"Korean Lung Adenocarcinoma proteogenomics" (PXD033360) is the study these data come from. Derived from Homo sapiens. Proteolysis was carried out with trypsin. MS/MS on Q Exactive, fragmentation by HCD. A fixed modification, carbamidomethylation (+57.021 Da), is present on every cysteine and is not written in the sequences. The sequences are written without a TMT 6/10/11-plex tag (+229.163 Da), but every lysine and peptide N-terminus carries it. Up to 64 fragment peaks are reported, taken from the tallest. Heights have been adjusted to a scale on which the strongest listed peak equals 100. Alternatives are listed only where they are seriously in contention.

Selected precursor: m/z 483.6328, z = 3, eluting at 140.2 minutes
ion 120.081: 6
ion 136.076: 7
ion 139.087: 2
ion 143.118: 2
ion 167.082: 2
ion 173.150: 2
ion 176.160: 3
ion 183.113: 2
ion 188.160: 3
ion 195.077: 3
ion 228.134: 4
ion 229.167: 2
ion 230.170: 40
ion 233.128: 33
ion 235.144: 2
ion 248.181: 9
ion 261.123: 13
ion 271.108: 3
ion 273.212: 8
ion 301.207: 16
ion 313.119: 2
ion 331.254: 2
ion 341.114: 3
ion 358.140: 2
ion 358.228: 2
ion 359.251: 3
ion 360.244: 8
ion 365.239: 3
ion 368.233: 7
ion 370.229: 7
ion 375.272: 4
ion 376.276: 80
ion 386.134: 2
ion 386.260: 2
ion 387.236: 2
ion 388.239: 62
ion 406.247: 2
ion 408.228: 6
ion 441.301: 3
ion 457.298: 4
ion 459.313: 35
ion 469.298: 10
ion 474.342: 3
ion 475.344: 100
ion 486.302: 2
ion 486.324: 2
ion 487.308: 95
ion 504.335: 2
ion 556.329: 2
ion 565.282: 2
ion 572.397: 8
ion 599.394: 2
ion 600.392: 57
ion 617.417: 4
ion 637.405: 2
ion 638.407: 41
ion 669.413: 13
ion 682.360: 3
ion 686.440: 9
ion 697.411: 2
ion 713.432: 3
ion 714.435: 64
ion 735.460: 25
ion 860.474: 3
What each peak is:
mz,ion
376.276,y1 +K
475.344,y2 +V
638.407,y3 +Y
735.460,y4 +P
368.233,y4++
301.207,b1 +A
388.239,b2 +S
487.308,b3 +V
600.392,b4 +L
714.435,b5 +N
359.251,y1-NH3
370.229,b2-H2O
469.298,b3-H2O
697.411,b5-NH3
273.212,a1
360.244,a2
459.313,a3
572.397,a4
686.440,a5
228.134,internal-LN
233.128,internal-PY-CO
261.123,internal-PY
136.076,immonium Y
230.170,tag ion
Interpretation: ASVLNPYVK - 99%
Modifications: only the fixed ones
Formula: C62[13C]8H115N13[15N]2O17
Mass error: -2.7 ppm
Share of listed intensity explained: 86%
Taxon: Homo sapiens
Observed mass: 1447.877 Da